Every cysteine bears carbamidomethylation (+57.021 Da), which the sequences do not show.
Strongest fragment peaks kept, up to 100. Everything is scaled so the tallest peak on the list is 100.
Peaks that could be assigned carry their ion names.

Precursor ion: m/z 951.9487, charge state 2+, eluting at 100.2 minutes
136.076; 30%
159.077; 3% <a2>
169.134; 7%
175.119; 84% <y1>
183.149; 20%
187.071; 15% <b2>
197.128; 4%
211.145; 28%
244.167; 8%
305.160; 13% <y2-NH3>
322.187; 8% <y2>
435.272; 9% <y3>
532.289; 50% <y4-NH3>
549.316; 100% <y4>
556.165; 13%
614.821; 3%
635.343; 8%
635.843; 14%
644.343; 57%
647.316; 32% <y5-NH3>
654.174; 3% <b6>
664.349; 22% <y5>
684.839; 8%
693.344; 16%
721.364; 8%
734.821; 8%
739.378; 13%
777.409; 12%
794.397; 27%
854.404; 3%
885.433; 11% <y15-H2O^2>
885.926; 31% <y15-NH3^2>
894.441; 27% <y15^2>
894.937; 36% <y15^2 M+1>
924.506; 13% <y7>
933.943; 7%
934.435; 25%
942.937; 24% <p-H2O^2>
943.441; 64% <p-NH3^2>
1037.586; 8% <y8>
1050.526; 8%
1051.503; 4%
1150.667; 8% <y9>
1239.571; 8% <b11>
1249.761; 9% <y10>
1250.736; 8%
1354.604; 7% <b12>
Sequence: DAEGQDVLLFIDNIFR plus a calcium ion in place of two protons (+37.947 Da), site not determined [high]

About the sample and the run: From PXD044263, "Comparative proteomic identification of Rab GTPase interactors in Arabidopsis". The material is from Arabidopsis thaliana. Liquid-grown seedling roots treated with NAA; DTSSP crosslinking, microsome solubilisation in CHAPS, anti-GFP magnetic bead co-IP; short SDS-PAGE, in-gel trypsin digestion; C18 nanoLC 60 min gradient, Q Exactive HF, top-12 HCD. Sample details: strain: Col-0; material: roots; treatment: naphthyl acetic acid; dose: 5 µM; time: 3 days after treatment (17 days growth); medium: 0.3x Murashige and Skoog, 1% sucrose, liquid; extract: anti-GFP co-immunoprecipitation of crosslinked microsomes. The peptides come from proteins digested with trypsin.